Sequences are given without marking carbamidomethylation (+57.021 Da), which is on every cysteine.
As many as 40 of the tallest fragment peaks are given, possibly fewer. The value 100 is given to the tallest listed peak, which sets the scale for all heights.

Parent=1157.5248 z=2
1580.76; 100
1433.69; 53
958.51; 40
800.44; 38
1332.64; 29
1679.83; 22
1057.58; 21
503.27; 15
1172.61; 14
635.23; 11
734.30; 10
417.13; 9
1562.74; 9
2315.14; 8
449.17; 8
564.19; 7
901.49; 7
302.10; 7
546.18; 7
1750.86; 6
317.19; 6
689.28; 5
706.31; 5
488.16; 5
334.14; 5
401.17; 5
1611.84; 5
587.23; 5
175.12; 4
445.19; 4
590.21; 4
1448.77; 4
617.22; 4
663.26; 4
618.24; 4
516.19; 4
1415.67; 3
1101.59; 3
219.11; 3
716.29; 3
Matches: {"FADDDAVFTCDVGTPTVWAAR": "confident"}
Formula: C102H148N26O34S; Monoisotopic mass: 2313.0372 Da; Backbone bonds with an ion: 15 of 20; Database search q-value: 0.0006; Protein match: Pyruvate dehydrogenase [ubiquinone] (poxB, A0A7H8UIT5); Protein positions: 369-389; Organism: Enterobacter cloacae
What each peak is:
* 317.19 = y3+
* 503.27 = y4+
* 800.44 = y7+
* 901.49 = y8+
* 958.51 = y9+
* 1057.58 = y10+
* 1172.61 = y11+
* 1332.64 = y12+
* 1433.69 = y13+
* 1580.76 = y14+
* 1679.83 = y15+
* 1750.86 = y16+
* 219.11 = b2+
* 334.14 = b3+
* 449.17 = b4+
* 564.19 = b5+
* 635.23 = b6+
* 734.30 = b7+
* 1415.67 = y13-H2O+
* 1562.74 = y14-H2O+
* 546.18 = b5-H2O+
* 617.22 = b6-H2O+
* 716.29 = b7-H2O+
* 706.31 = a7+
* 302.10 = internal-ADD
* 401.17 = internal-DDAV
* 417.13 = internal-ADDD

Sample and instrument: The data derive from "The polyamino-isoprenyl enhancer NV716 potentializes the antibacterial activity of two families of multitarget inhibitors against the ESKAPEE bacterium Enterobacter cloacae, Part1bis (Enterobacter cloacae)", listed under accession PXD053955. The sample originates from Enterobacter cloacae. Experimental condition: strain: ATCC 23355; material: cell lysate; extract: streptavidin enrichment of click-labelled proteins. Protein cleavage by trypsin. The data come from Q Exactive Plus. Peaks come from MaxQuant's processed lists, in which most multiply charged fragments are given as 1+.